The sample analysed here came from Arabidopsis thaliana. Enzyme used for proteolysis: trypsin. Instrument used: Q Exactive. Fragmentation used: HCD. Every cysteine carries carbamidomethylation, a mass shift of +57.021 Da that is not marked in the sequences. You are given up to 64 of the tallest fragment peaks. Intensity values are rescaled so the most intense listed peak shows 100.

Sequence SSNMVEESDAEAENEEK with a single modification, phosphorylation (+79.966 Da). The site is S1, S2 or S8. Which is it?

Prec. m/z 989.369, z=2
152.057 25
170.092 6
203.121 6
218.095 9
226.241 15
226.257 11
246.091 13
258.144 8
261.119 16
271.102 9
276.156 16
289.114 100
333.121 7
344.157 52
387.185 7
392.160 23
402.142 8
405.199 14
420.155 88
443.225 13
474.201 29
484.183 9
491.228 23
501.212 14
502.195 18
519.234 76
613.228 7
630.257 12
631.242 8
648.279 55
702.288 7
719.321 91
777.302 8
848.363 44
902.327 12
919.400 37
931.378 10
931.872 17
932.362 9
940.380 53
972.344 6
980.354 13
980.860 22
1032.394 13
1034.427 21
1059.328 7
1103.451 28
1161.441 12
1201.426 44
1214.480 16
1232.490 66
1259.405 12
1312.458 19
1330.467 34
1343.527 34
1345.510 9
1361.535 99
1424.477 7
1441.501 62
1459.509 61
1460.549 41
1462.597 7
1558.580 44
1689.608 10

The evidence from b3 at 289.114, b4 at 420.155 and y13 at 1558.580 fits S8 and not S2. What is seen for b3 at 289.114, b4 at 420.155 and y13 at 1558.580 fits S8 and does not fit S1. The modification is placed on S8, which gives SSNMVEES[Phospho]DAEAENEEK.

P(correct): 99%
Ion assignments:
m/z 218.095: internal NM-CO
m/z 246.091: internal NM
m/z 258.144: y2-H2O
m/z 261.119: a3
m/z 271.102: b3-H2O
m/z 276.156: y2
m/z 289.114: b3
m/z 333.121: internal SNM
m/z 387.185: y3-H2O
m/z 392.160: a4
m/z 402.142: b4-H2O
m/z 405.199: y3
m/z 420.155: b4
m/z 474.201: internal NMVE
m/z 501.212: b5-H2O
m/z 502.195: b5-NH3
m/z 519.234: y4
m/z 630.257: b6-H2O
m/z 631.242: b6-NH3
m/z 702.288: y6-NH3
m/z 719.321: y6
m/z 777.302: b7
m/z 848.363: y7
m/z 902.327: y15^2+
m/z 919.400: y8
m/z 940.380: precursor-H3PO4^2+
m/z 980.354: precursor-H2O^2+
m/z 980.860: precursor-NH3^2+
m/z 1032.394: b10-H3PO4
m/z 1034.427: y9
m/z 1059.328: b9
m/z 1103.451: y10-H3PO4
m/z 1161.441: b11-H3PO4
m/z 1201.426: y10
m/z 1232.490: b12-H3PO4
m/z 1259.405: b11
m/z 1312.458: b12-H2O
m/z 1330.467: b12
m/z 1361.535: b13-H3PO4
m/z 1441.501: b13-H2O
m/z 1459.509: b13
m/z 1558.580: y13
m/z 1689.608: y14